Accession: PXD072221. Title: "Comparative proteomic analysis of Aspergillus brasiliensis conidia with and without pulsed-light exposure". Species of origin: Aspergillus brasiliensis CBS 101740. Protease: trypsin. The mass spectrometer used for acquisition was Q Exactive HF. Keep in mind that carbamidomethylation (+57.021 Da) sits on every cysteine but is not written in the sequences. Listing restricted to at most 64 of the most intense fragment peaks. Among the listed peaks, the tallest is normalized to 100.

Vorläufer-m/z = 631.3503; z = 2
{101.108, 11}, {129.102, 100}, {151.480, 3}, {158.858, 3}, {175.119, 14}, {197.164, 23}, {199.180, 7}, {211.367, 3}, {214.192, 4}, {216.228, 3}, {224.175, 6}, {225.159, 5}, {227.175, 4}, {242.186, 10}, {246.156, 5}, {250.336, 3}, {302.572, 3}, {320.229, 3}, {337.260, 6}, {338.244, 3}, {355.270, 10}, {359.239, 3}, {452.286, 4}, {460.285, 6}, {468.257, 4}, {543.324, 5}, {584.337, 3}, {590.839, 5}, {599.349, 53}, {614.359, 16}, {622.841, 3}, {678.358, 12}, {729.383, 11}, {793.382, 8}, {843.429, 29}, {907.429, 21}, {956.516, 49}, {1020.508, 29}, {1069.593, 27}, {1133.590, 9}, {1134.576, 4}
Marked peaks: 175.119 is y_1 +R, 246.156 is y_2 +A, 359.239 is y_3 +L, 460.285 is y_4 +T, 678.358 is y_6 +AM(ox), 793.382 is y_7 +D, 907.429 is y_8 +N, 1020.508 is y_9 +L, 1133.590 is y_10 +L, 242.186 is b_2 +KL, 355.270 is b_3 +L, 584.337 is b_5 +ND, 543.324 is y_5-CH4SO, 614.359 is y_6-CH4SO, 729.383 is y_7-CH4SO, 843.429 is y_8-CH4SO, 956.516 is y_9-CH4SO, 1069.593 is y_10-CH4SO, 224.175 is b_2-H2O, 225.159 is b_2-NH3, 337.260 is b_3-H2O, 338.244 is b_3-NH3, 452.286 is b_4-NH3, 101.108 is a_1, 214.192 is a_2, 599.349 is precursor-CH4SO^2+, 622.841 is precursor-NH3^2+
Match: KLLNDAM(ox)TLAR
Assignment confidence: firm, 99%
Modifications: oxidation on M7; Elemental formula: C53H96N16O17S; Calculated monoisotopic mass: 1260.6860 Da; Precursor error: +0.0 ppm; Backbone bonds with an ion: 9 of 10; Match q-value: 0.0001; Residues the ladder does not order: A6-M7